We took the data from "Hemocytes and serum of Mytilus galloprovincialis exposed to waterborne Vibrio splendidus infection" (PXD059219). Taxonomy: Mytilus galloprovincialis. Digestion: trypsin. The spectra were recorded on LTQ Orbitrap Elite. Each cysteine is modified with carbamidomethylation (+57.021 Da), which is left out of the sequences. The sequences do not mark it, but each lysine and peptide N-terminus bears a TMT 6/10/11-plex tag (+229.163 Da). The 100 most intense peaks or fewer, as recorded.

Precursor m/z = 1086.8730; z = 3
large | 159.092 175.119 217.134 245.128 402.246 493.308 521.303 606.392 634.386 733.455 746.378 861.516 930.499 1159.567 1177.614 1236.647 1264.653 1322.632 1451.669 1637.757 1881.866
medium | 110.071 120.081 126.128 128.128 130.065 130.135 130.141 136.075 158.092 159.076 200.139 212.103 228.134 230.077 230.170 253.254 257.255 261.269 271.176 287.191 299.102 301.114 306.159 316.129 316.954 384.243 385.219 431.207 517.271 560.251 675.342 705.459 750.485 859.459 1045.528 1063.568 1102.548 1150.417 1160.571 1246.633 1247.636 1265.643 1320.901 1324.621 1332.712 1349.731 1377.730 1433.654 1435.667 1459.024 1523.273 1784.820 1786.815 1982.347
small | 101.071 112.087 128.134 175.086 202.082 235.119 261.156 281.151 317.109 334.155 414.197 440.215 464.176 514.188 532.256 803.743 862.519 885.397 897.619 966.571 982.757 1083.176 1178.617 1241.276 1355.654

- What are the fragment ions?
  175.119 (y1), 402.246 (y3), 517.271 (y4), 675.342 (y6), 746.378 (y7), 859.459 (y8), 930.499 (y9), 1045.528 (y10), 1102.548 (y11), 1159.567 (y12), 1322.632 (y13), 1451.669 (y14), 1637.757 (y15), 1784.820 (y16), 1881.866 (y17), 287.191 (b1), 384.243 (b2), 521.303 (b3), 261.156 (b3++), 634.386 (b4), 733.455 (b5), 861.516 (b6), 1063.568 (b8), 1177.614 (b9), 1264.653 (b10), 1377.730 (b11), 158.092 (y1-NH3), 271.176 (y2-NH3), 385.219 (y3-NH3), 1433.654 (y14-H2O), 1246.633 (b10-H2O), 493.308 (a3), 606.392 (a4), 705.459 (a5), 1236.647 (a10), 1349.731 (a11), 159.076 (int(AS)), 200.139 (int(VQ-CO)), 202.082 (int(NS)), 217.134 (int(PF-CO)), 228.134 (int(VQ)), 230.077 (int(DN)), 235.119 (int(PH)), 245.128 (int(PF)), 301.114 (int(ADN)), 306.159 (int(FW-CO)), 316.129 (int(WE)), 317.109 (int(SDN)), 334.155 (int(FW)), 414.197 (int(ADNI)), 431.207 (int(PFW)), 560.251 (int(PFWE)), 101.071 (Q immonium), 110.071 (H immonium), 112.087 (R-NH3 immonium), 120.081 (F immonium), 136.075 (Y immonium), 159.092 (W immonium), 230.170 (whole tag), 126.128 (tag reporter), 128.128 (tag reporter), 128.134 (tag reporter), 130.135 (tag reporter), 130.141 (tag reporter), 862.519 (b6 13C), 1160.571 (y12 13C), 1178.617 (b9 13C), 1247.636 (b10-H2O 13C)

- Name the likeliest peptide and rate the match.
  GPHLVQSDNSIPFWEYGGDAIASADNIR
Confidence: 0.99
Runners-up: -

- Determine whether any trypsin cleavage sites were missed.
  Count: 0.

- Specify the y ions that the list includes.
  y1, y3, y4, y6, y7, y8, y9, y10, y11, y12, y13, y14, y15, y16 and y17.

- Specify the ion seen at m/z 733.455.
  Identity of m/z 733.455: b5 - the first 5 residues (GPHLV), charge 1+.

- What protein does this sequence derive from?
  Lectin, mannose-binding 1 (MGAL_10B045010, A0A8B6CGY0), residues 42 to 69 (shared; other genes: 1).